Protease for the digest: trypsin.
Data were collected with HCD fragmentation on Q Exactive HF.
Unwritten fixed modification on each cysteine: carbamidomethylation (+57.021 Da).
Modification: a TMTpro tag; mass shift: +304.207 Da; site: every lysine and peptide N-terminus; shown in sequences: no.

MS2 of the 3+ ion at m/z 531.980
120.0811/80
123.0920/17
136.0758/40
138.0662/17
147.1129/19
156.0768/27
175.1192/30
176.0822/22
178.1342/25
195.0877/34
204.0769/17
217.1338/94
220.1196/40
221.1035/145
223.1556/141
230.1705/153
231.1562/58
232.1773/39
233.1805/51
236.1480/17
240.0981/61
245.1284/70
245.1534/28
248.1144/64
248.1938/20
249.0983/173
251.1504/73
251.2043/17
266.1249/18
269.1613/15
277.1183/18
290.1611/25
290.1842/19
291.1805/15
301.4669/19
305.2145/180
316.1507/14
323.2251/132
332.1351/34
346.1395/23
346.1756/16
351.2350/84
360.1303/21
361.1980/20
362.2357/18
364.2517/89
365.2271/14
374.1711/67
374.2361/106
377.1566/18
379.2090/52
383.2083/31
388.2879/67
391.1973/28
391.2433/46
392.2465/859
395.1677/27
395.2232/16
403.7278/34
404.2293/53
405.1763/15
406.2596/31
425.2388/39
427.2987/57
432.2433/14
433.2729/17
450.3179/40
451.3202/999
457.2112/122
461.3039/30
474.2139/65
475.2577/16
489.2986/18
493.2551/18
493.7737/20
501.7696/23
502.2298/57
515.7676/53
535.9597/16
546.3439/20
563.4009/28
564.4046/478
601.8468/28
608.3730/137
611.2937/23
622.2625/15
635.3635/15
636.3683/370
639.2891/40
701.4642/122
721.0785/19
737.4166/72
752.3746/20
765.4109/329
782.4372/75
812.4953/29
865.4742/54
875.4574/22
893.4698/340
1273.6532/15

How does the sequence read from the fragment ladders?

The precursor appears at m/z 531.980 with charge 3+; its neutral mass is 1592.918 Da.

Here is the y series, read from the C-terminus and starting from water plus a proton (19.018):
y1 451.3202: +432.3024 = K(+304.21)
y2 564.4046: +113.0844 = L/I
y3 701.4642: +137.0596 = H
Taking the last y ion from MH+ leaves 892.46 = an unassigned stretch

In the b series, reading runs from the N-terminus and begins at a proton (1.007):
b1 392.2465: +391.2392 = S with the terminal +304.21
b2 489.2986: +97.0521 = P
b3 636.3683: +147.0697 = F
b4 765.4109: +129.0426 = E
b5 893.4698: +128.0589 = Q
Beyond the last b ion, up to the whole peptide (MH+, less water): 682.45 = an unassigned stretch

The assignment is SPFEQHIK, and calculation gives its mass as 1592.917 Da. Caveat: nothing in these steps tells L from I.

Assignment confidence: high
Fragment ions: imm F = 120.0811; PF-CO internal = 217.1338; HI-CO internal = 223.1556; PF internal = 245.1284; HI internal = 251.1504; QH internal = 266.1249; FE internal = 277.1183; intact tag = 305.2145; y(3)++ = 351.2350; a(1) = 364.2517; PFE internal = 374.1711; EQH-H2O internal = 377.1566; QHI internal = 379.2090; b(1) = 392.2465; EQH internal = 395.1677; FEQ internal = 405.1763; y(1) = 451.3202; a(2) = 461.3039; b(2) = 489.2986; PFEQ internal = 502.2298; b(6)++ = 515.7676; y(2) = 564.4046; y(7)++ = 601.8468; a(3) = 608.3730; b(3) = 636.3683; PFEQH internal = 639.2891; y(3) = 701.4642; a(4) = 737.4166; PFEQHI internal = 752.3746; b(4) = 765.4109; y(4)-NH3 = 812.4953; a(5) = 865.4742; b(5)-H2O = 875.4574; b(5) = 893.4698